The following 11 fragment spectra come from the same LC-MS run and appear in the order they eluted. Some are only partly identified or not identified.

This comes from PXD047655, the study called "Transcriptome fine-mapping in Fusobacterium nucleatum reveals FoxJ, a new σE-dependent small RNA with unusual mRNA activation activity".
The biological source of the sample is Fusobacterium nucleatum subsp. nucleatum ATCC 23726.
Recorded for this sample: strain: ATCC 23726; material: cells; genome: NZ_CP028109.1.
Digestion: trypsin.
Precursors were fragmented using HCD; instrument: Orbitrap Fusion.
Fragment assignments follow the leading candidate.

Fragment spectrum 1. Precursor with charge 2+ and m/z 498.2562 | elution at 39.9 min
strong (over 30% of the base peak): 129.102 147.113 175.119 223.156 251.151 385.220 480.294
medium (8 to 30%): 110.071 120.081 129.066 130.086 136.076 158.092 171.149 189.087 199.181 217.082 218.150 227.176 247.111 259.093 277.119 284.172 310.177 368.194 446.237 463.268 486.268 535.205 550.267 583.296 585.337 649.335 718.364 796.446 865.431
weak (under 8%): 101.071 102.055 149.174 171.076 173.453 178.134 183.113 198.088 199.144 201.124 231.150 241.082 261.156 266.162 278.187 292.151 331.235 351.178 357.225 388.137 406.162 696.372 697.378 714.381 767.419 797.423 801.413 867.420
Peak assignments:
147.113  y(1) +K
310.177  y(2) +Y
867.420  y(7)
129.102  y(1)-18
130.086  y(1)-17
183.113  b(2)-17
102.055  imm(E)
136.076  imm(Y)
Sequence: KAEEIDYK
ID confidence: 50%
Could also be: nothing close

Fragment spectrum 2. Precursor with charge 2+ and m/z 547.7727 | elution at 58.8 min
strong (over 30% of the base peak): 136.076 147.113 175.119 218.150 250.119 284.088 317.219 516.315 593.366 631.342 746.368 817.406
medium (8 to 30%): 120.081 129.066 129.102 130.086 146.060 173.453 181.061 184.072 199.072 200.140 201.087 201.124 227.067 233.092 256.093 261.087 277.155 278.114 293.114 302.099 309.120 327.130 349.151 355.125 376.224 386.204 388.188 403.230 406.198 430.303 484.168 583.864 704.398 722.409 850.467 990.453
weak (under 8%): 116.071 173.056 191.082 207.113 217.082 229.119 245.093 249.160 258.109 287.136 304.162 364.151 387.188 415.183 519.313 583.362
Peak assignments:
147.113  y(1) +K
218.150  y(2) +A
317.219  y(3) +V
430.303  y(4) +L
593.366  y(5) +Y
722.409  y(6) +E
850.467  y(8) +GA
302.099  b(3) +EN(deam)G
129.102  y(1)-18
130.086  y(1)-17
200.140  y(2)-18
201.124  y(2)-17
704.398  y(6)-18
227.067  b(2)-18
284.088  b(3)-18
355.125  b(4)-18
484.168  b(5)-18
217.082  a(2)
258.109  int. GAE
364.151  int. AEY
376.224  int. YLV
388.188  int. EYL-18
406.198  int. EYL
136.076  imm(Y)
Sequence: EN(deam)GAEYLVAK
ID confidence: 98%
Could also be: nothing close
Precursor mass error: +1.5 ppm | Bond coverage: 8 of 9 | Order not fixed by the main ion series: E1-N2

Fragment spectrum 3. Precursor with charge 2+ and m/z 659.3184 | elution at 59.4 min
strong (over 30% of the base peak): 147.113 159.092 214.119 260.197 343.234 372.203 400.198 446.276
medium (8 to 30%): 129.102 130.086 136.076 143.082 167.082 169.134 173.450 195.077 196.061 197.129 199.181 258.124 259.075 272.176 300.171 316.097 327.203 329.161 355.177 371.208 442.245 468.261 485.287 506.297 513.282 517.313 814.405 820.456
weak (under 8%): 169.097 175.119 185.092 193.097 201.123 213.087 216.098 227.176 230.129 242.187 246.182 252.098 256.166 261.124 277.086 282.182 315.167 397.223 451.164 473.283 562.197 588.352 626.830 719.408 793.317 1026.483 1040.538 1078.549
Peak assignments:
147.113  y(1) +K
246.182  y(2) +V
343.234  y(3) +P
506.297  y(4) +Y
719.408  y(6) +NV
820.456  y(7) +T
1040.538  y(9) +GY
277.086  b(2) +EM(ox)
129.102  y(1)-18
130.086  y(1)-17
213.087  b(2)-64
259.075  b(2)-18
316.097  b(3)-18
793.317  b(7)-18
136.076  imm(Y)
Sequence: EM(ox)GYTNVYPVK with an M+1 precursor
ID confidence: 99%
Could also be: nothing close
Bond coverage: 7 of 10 | Order not fixed by the main ion series: E1-M2, G3-Y4, N6-V7

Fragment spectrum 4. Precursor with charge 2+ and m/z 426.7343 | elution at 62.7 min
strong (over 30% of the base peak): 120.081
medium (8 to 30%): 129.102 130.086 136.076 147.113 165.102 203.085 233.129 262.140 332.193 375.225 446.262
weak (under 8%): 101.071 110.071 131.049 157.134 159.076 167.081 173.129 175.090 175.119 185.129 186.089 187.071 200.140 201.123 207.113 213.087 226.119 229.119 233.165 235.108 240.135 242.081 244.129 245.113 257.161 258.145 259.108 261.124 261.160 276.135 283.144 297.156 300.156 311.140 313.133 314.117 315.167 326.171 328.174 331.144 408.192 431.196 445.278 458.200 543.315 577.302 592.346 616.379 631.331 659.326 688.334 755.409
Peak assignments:
147.113  y(1) +K
332.193  y(3) +GQ
445.278  y(4) +L
592.346  y(5) +F
755.409  y(6) +Y
261.124  b(2) +PY
408.192  b(3) +F
129.102  y(1)-18
130.086  y(1)-17
257.161  y(2)-18
258.145  y(2)-17
315.167  y(3)-17
233.129  a(2)
186.089  int. GQ
233.165  int. FL-28
261.160  int. FL
283.144  int. YF-28
311.140  int. YF
101.071  imm(Q)
120.081  imm(F)
136.076  imm(Y)
Sequence: PYFLGQK
ID confidence: 98%
Could also be: nothing close
Precursor mass error: -0.1 ppm | Bond coverage: 5 of 6 | Order not fixed by the main ion series: G5-Q6

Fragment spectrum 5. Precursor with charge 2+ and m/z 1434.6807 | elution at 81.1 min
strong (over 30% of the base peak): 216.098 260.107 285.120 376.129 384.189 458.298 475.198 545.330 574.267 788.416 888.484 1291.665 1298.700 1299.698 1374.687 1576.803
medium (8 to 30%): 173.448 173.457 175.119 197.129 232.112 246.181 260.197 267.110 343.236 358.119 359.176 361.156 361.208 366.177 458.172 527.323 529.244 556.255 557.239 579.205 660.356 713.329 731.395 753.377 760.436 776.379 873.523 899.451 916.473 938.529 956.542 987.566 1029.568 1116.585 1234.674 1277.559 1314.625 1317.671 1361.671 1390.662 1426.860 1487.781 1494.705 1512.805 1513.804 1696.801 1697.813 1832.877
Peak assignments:
260.197  y(2) +LK
458.298  y(4) +PT
545.330  y(5) +S
660.356  y(6) +D
731.395  y(7) +A
788.416  y(8) +G
916.473  y(9) +Q
1029.568  y(10) +I
1116.585  y(11) +S
1317.671  y(13) +SN
1374.687  y(14) +G
1487.781  y(15) +I
216.098  b(2) +NT
376.129  b(3) +C(cam)
475.198  b(4) +V
574.267  b(5) +V
343.236  y(3)-18
527.323  y(5)-18
899.451  y(9)-17
358.119  b(3)-18
458.172  b(4)-17
556.255  b(5)-18
557.239  b(5)-17
713.329  b(7)-17
232.112  int. C(cam)V-28
260.107  int. C(cam)V
359.176  int. C(cam)VV
361.156  int. TC(cam)V
Sequence: NTC(cam)VVVGYDNEEIGSNSIQGADSPTLK with an M+1 precursor
ID confidence: 95%
Could also be: nothing close
Bond coverage: 16 of 26 | Order not fixed by the main ion series: N1-T2, V6-E12, S15-N16, P24-T25, L26-K27

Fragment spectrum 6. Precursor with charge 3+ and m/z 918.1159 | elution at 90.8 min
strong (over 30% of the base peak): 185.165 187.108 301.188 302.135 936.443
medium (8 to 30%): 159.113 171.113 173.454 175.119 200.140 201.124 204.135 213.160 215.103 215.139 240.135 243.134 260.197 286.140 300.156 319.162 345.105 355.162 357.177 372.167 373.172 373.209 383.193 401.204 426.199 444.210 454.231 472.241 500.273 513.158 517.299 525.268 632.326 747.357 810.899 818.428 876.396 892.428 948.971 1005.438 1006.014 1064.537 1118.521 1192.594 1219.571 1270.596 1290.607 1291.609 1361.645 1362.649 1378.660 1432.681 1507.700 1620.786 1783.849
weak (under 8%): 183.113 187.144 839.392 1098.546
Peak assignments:
175.119  y(1) +R
839.392  y(7)
936.443  y(8) +P
1064.537  y(9) +K
1192.594  y(10) +Q
1378.660  y(12) +GE
1507.700  y(13) +E
1620.786  y(14) +L
810.899  y(14)^2
1783.849  y(15) +Y
892.428  y(15)^2
948.971  y(16)^2 +L
1098.546  y(19)^2 +GEL
1270.596  y(23)^2
213.160  b(2) +LV
1361.645  y(12)-17
185.165  a(2)
286.140  int. GEV
300.156  int. GEL
345.105  int. GN(deam)GD
373.172  int. SGEV
1362.649  y(12)-17+i
Sequence: LVGN(deam)GDGELLYLEGEQKPYSGEVER
ID confidence: 90%
Could also be: nothing close
Precursor mass error: +0.7 ppm | Bond coverage: 12 of 24 | Order not fixed by the main ion series: L1-V2, G3-D6, G7-L9, G14-E15, Y19-E24

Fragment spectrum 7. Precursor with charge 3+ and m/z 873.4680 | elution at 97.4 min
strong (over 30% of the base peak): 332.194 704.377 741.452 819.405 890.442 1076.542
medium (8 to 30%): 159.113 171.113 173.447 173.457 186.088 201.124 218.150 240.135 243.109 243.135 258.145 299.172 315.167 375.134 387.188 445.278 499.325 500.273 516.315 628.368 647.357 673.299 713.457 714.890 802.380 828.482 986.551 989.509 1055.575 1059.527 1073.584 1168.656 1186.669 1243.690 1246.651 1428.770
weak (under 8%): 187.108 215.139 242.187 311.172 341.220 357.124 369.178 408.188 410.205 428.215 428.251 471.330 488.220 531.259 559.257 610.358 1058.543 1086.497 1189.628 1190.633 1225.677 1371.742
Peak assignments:
218.150  y(2) +AK
332.194  y(3) +N
445.278  y(4) +L
516.315  y(5) +A
647.357  y(6) +M
704.377  y(7) +G
819.405  y(8) +N(deam)
410.205  y(8)^2
890.442  y(9) +A
989.509  y(10) +V
1076.542  y(11) +S
1189.628  y(12) +L
1246.651  y(13) +G
242.187  b(2) +KL
499.325  b(5) +SGI
628.368  b(6) +E
741.452  b(7) +I
828.482  b(8) +S
986.551  b(10) +TG
1073.584  b(11) +S
1186.669  b(12) +L
1243.690  b(13) +G
1371.742  b(14) +Q
1428.770  b(15) +G
714.890  b(15)^2
201.124  y(2)-17
315.167  y(3)-17
428.251  y(4)-17
802.380  y(8)-17
610.358  b(6)-18
1055.575  b(11)-18
1168.656  b(12)-18
1225.677  b(13)-18
471.330  a(5)
713.457  a(7)
159.113  int. SV-28
171.113  int. GI
186.088  int. GQ
187.108  int. SV
215.139  int. IE-28
240.135  int. LSG-18
243.109  int. GQG
243.135  int. IE
258.145  int. LSG
299.172  int. LGQ
375.134  int. AN(deam)GM
387.188  int. SGIE
1190.633  y(12)+i
Sequence: KLSGIEISTGSLGQGLSVAN(deam)GMALNAK with an M+1 precursor
ID confidence: 90%
Could also be: nothing close
Bond coverage: 21 of 26 | Order not fixed by the main ion series: K1-L2, S3-I5, T9-G10, A26-K27

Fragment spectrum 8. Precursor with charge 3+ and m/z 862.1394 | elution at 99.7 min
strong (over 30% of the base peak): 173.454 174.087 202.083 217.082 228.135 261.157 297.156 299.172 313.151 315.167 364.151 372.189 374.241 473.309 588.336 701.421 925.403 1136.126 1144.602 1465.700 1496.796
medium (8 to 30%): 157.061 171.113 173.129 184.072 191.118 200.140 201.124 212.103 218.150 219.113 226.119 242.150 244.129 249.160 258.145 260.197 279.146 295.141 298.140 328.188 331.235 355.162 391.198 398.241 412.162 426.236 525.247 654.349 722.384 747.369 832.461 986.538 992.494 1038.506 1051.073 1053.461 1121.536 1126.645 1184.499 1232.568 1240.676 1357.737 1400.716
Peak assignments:
261.157  y(2) +NK
374.241  y(3) +I
473.309  y(4) +V
588.336  y(5) +D
701.421  y(6) +I
1126.645  y(10)
1496.796  y(14)
986.538  y(18)^2
202.083  b(2) +NS
315.167  b(3) +I
372.189  b(4) +G
244.129  y(2)-17
184.072  b(2)-18
297.156  b(3)-18
298.140  b(3)-17
355.162  b(4)-17
174.087  a(2)
258.145  int. SIG
295.141  int. PNT-18
299.172  int. GIQ
313.151  int. PNT
328.188  int. IDV
391.198  int. QVY
398.241  int. GIQV
426.236  int. AK(me)PD
654.349  int. PNTIID
Sequence: NSIGIQVYAK(me)PDSAPNTIIDVINK
ID confidence: 35%
Could also be: nothing close

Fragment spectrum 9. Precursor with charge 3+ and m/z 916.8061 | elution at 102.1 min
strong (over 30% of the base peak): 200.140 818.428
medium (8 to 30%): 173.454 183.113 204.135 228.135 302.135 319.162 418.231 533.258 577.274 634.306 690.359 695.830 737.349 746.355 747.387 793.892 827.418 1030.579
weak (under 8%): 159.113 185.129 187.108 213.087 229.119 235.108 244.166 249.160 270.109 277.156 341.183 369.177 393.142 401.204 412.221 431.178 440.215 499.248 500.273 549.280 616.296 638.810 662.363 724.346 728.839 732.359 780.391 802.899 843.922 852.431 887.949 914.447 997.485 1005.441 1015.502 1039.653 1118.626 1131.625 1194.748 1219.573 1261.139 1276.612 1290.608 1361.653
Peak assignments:
204.135  y(2) +GK
319.162  y(3) +D
418.231  y(4) +V
533.258  y(5) +D
634.306  y(6) +T
747.387  y(7) +I
818.428  y(8) +A
1030.579  y(10) +IV
1131.625  y(11) +T
1261.139  y(24)^2
228.135  b(2) +NI
440.215  b(4) +PN(deam)
187.108  y(2)-17
302.135  y(3)-17
401.204  y(4)-17
616.296  y(6)-18
200.140  a(2)
412.221  a(4)
185.129  int. AI
213.087  int. PN(deam)
270.109  int. PN(deam)G
369.177  int. PN(deam)GV
431.178  int. TDVD
577.274  int. PN(deam)GVAH
Sequence: NIPN(deam)GVAHIHSTFNNTIVAITDVDGK
ID confidence: 85%
Could also be: nothing close
Precursor mass error: +3.1 ppm | Bond coverage: 11 of 25 | Order not fixed by the main ion series: N1-I2, P3-N4, G5-N15, I17-V18, G25-K26

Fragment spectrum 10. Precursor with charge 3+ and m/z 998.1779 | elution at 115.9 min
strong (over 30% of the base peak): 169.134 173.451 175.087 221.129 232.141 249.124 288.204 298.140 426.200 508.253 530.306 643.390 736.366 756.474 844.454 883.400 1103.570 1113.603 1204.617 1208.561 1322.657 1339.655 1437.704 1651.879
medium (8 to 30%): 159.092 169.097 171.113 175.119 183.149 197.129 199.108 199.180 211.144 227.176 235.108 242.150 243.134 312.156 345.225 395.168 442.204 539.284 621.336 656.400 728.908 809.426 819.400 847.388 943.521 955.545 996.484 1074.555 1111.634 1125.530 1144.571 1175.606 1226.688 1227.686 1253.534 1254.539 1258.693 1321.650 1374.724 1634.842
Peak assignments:
175.119  y(1) +R
232.141  y(2) +G
345.225  y(3) +L
530.306  y(5) +GQ
643.390  y(6) +I
756.474  y(7) +L
1113.603  y(10) +NNE
1226.688  y(11) +L
1651.879  y(15)
395.168  b(3) +HQE
508.253  b(4) +I
621.336  b(5) +I
736.366  b(6) +D
883.400  b(7) +M(ox)
442.204  b(7)^2
996.484  b(8) +I
1125.530  b(9) +E
1339.655  b(11) +TL
1634.842  y(15)-17
819.400  b(7)-64
1208.561  b(10)-18
1321.650  b(11)-18
169.097  int. PA
171.113  int. IG
183.149  int. LP-28
199.180  int. II-28
211.144  int. LP
227.176  int. II
242.150  int. QL
243.134  int. EI
298.140  int. PAE
426.200  int. PAEQ
539.284  int. PAEQL
1227.686  y(11)+i
1322.657  b(11)-18+i
Sequence: HQEIIDM(ox)IETLPAEQLNNELIGQLGR with an M+2 precursor
ID confidence: 98%
Could also be: nothing close
Bond coverage: 16 of 25 | Order not fixed by the main ion series: H1-E3, T10-L11, P12-Q15, N17-E19, G22-Q23

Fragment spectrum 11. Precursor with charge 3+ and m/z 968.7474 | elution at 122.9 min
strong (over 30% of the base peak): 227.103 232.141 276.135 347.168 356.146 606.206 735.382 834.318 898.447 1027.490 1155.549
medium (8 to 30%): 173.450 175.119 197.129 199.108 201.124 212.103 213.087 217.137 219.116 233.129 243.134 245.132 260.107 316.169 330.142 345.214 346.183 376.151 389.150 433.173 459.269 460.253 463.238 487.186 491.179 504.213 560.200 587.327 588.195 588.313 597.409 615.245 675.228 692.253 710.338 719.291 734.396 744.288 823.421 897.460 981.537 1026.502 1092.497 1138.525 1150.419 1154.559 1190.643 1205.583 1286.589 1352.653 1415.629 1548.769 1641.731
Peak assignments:
175.119  y(1) +R
232.141  y(2) +G
347.168  y(3) +N(deam)
460.253  y(4) +I
588.313  y(5) +Q
735.382  y(6) +F
898.447  y(7) +Y
1027.490  y(8) +E
1155.549  y(9) +Q
1286.589  y(10) +M
1415.629  y(11) +E
1641.731  y(13) +PE
692.253  b(6)
1150.419  b(10)
330.142  y(3)-17
1138.525  y(9)-17
675.228  b(6)-17
356.146  int. PEE
376.151  int. PDY
389.150  int. EMQ
487.186  int. PEEM
491.179  int. PDYD
606.206  int. PDYDD
615.245  int. PEEMQ
719.291  int. PDYDDI
744.288  int. PEEMQE
Sequence: SDNPDYDDIDIPEEMQEYFQIN(deam)GR
ID confidence: 98%
Could also be: nothing close
Precursor mass error: +4.3 ppm | Bond coverage: 14 of 23 | Order not fixed by the main ion series: S1-Y6, D7-D10, P12-E13